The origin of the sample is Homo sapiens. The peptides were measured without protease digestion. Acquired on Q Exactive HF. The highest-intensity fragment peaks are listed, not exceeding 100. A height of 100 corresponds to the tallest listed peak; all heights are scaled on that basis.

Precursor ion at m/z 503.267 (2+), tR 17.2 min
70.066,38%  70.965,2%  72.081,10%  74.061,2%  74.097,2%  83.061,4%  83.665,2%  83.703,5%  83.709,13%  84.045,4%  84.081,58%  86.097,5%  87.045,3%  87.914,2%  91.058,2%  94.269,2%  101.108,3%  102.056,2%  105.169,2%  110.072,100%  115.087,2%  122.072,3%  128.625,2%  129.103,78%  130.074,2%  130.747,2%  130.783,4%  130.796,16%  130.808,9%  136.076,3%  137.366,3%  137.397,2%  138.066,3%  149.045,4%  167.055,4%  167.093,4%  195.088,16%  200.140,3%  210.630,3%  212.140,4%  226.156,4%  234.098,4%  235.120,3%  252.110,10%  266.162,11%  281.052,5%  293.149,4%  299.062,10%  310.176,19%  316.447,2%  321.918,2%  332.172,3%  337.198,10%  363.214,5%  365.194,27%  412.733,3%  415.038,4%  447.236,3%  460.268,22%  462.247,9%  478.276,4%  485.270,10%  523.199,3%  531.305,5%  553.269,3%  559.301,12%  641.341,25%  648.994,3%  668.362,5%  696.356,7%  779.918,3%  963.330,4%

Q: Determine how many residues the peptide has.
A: 9 residues.

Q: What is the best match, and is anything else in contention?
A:
- HGGIPPHKY (near certain)

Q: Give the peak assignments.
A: y2 +KY (310.176) | y3 +H (447.236) | y5 +PP (641.341) | b2 +HG (195.088) | b3 +G (252.110) | b4 +I (365.194) | b5 +P (462.247) | b6 +P (559.301) | b7 +H (696.356) | b8++ +K (412.733) | y2-NH3 (293.149) | b3-H2O (234.098) | a2 (167.093) | a4 (337.198) | a6 (531.305) | a7 (668.362) | internal PH (235.120) | internal HK (266.162) | internal PPH (332.172) | internal PHK (363.214) | internal PPHK (460.268) | imm(P) (70.066) | imm(K-NH3) (84.081) | imm(L/I) (86.097) | imm(K) (101.108) | imm(H) (110.072) | imm(Y) (136.076)

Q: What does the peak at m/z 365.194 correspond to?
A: m/z: 365.194 | Ion: b4 | Description: the first 4 residues (HGGI), charge 1+

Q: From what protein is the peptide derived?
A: Ubiquitin carboxyl-terminal hydrolase 20 (USP20, Q9Y2K6), residues 738 to 746.

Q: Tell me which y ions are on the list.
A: y2, y3 and y5.